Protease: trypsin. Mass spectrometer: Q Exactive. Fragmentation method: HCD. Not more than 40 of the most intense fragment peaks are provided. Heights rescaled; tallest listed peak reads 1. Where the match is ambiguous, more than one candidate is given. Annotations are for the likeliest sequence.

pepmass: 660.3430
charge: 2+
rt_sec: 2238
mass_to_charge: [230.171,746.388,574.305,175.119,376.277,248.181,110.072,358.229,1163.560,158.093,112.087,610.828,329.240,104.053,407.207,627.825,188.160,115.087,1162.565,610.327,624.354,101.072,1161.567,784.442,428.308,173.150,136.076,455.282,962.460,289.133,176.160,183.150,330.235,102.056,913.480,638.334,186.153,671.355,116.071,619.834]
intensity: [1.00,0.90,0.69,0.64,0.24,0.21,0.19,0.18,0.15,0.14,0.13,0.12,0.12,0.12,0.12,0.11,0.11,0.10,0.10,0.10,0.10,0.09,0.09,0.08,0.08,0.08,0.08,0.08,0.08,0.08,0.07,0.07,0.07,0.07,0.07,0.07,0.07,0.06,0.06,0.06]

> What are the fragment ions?
175.119: y1 +R; 407.207: y3 +TM; 746.388: y6 +PIE; 962.460: y8 +TD; 358.229: b1 +(+229.16)-Q; 574.305: b3 +TD; 671.355: b4 +P; 784.442: b5 +I; 913.480: b6 +E; 158.093: y1-NH3; 289.133: y2-NH3; 330.235: a1; 101.072: imm. Q; 102.056: imm. E; 104.053: imm. M; 112.087: imm. R-NH3; 230.171: whole tag

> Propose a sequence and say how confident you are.
(+229.16)-QTDPIETMR
How sure: 90%